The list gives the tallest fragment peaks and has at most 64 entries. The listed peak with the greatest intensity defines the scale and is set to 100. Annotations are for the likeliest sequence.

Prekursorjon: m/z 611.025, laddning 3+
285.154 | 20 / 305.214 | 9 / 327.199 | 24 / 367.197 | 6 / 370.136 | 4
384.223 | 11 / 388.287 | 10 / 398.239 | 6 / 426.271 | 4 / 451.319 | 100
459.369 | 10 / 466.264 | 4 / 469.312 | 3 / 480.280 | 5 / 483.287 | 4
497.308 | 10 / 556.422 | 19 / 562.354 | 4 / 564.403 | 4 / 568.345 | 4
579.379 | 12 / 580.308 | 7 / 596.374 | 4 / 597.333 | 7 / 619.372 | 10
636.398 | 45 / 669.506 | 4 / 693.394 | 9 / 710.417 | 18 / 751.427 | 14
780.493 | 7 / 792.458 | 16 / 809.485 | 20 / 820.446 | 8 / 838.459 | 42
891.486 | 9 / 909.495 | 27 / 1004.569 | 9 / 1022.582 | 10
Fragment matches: y1 +K(+304.21) 451.319, y2 +Q 579.379, y3 +G 636.398, y4 +D 751.427, y5 +S 838.459, y6 +A 909.495, y7 +L 1022.582, b3 +NVI 327.199, b4 +V 426.271, b6 +NG 597.333, b7 +L 710.417, b8 +V 809.485, y2-NH3 562.354, y3-NH3 619.372, y5-H2O 820.446, y6-H2O 891.486, y7-H2O 1004.569, b6-NH3 580.308, b7-NH3 693.394, b8-NH3 792.458, int(NGL) 285.154, int(IVNG) 384.223, cleaved tag 305.214
Top hit: NVIVNGLVLASDGQK(+304.21) (0.99)
PTMs: a TMTpro tag on K15; Elemental formula: C74[13C]7H140N20[15N]2O25; Intensity explained: 81%; Order not shown by the fragments: N1-I3, N5-G6

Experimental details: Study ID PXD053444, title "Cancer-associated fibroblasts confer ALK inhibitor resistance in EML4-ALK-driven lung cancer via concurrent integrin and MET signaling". The analysed material came from Homo sapiens. Conditions of this sample: run type: fraction series; extract: whole proteome (no phospho-enrichment); tmt channels: vehicle (DMSO) or ALK inhibitor (AL1), monoculture or coculture with fibroblasts, 4 replicates each; fraction: 14. Protein cleavage by trypsin. MS/MS acquired on Q Exactive.